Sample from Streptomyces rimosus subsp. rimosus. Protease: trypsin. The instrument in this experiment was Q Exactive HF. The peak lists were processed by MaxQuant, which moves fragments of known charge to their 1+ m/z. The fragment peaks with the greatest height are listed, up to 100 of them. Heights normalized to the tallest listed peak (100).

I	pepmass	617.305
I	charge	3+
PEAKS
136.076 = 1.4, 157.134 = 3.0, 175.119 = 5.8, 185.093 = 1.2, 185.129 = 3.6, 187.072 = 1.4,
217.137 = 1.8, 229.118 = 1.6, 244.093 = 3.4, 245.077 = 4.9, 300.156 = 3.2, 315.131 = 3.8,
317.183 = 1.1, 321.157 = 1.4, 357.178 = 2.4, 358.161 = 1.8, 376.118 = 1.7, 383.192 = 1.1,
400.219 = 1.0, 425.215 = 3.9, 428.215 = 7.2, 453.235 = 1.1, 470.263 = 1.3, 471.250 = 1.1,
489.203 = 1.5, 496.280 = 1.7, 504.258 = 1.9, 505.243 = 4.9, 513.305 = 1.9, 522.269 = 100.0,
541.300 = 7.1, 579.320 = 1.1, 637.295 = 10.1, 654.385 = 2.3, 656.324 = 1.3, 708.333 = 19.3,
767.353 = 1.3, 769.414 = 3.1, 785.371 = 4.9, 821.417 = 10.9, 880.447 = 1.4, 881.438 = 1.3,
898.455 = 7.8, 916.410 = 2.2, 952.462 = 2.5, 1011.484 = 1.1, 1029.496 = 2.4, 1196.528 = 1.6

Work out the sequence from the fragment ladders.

The precursor ion at m/z 617.305 carries charge 3+, so its neutral mass is 1848.893 Da.

y ladder as read from the C-terminus, with water plus a proton (19.018) as the base:
y1 175.119: +156.101 = R
y3 425.215: +250.096 = a gap that may be S + Y (this step gives no order)
y4 522.269: +97.054 = P
y5 637.295: +115.026 = D
y6 708.333: +71.038 = A
y7 821.417: +113.084 = L/I
y8 952.462: +131.045 = M
y10 1196.528: +244.066 = a gap that may be D + E (this step gives no order)
From the final y ion to the full peptide (MH+): 653.37 = a gap, not read here

From a start of one proton (1.007), the b ions read from the N-terminal end:
b2 185.129: +184.122 = a gap that may be A + L/I (this step gives no order)
b3 300.156: +115.027 = D
b4 428.215: +128.059 = Q
b5 541.300: +113.085 = L/I
b6 654.385: +113.085 = L/I
b7 769.414: +115.029 = D
b8 898.455: +129.041 = E
b9 1029.496: +131.041 = M

Reading, N- to C-terminus: [184.122]DQLLDEMLADP[250.096]R (unresolved stretches are given as masses). L = Leu or Ile.

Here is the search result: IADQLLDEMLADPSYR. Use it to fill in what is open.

Gap 184.122 -> IA (184.121)
Gap 250.096 -> SY (250.095)
Peptide mass: 1848.893 Da (calculated).

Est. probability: 99%
Annotation:
y1 175.12
y3 425.22
y4 522.27
y5 637.30
y6 708.33
y7 821.42
y8 952.46
y10 1196.53
b2 185.13
b3 300.16
b4 428.22
b5 541.30
b6 654.39
b7 769.41
b8 898.46
b9 1029.50
y2-NH3 321.16
y4-H2O 504.26
y4-NH3 505.24
b8-H2O 880.45
b9-H2O 1011.48
a2 157.13
a4 400.22
a5 513.31
int PS 185.09
int AD 187.07
int LD 229.12
int DQ 244.09
int DE 245.08
int ADQ 315.13
int DQL 357.18
int LDE 358.16
int DEM 376.12
int DQLL 470.26
int LDEM 489.20
immonium Y 136.08